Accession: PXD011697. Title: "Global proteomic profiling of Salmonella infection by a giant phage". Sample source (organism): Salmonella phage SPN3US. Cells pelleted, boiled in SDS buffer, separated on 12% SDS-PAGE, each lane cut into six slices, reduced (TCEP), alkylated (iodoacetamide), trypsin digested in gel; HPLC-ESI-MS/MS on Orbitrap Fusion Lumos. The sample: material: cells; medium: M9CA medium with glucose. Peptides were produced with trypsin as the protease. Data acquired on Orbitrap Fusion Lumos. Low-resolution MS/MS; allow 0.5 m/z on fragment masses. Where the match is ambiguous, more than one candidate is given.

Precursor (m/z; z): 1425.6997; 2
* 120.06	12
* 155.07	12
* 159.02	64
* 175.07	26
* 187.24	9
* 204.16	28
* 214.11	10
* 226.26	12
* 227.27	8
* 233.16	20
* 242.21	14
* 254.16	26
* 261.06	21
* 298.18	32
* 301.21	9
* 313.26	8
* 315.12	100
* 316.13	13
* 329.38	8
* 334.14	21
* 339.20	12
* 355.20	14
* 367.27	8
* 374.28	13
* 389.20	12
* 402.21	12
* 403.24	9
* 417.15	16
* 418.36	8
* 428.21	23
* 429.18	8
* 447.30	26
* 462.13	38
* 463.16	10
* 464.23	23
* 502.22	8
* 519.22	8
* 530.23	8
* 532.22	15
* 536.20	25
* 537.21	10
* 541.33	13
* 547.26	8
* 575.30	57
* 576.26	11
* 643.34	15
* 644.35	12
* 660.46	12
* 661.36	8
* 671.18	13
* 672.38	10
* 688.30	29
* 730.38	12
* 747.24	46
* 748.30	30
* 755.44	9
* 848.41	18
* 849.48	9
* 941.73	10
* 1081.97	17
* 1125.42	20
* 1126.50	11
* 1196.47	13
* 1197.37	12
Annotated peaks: 175.07: y(1); 536.20: y(4); 747.24: y(6); 848.41: y(7); 1125.42: y(10); 1196.47: y(11); 1081.97: y(21)(2+); 261.06: b(2); 447.30: b(3); 575.30: b(4); 688.30: b(5); 519.22: y(4)-NH3; 233.16: a(2); 547.26: a(4); 120.06: imm F; 159.02: imm W; 537.21: y(4) isotope; 576.26: b(4) isotope; 849.48: y(7) isotope; 1126.50: y(10) isotope; 1197.37: y(11) isotope
Match: LFWQLPGVYSTAAGYAGGYTPNPTYR
P(correct): 90%
Next best: none
PTMs: none
Elemental formula: C135H188N32O37
Error: +1.2 ppm
Explained intensity: 40%
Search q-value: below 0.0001
Order taken from the database: L1-F2, P6-Y15, G17-Y19, P21-N22, P23-Y25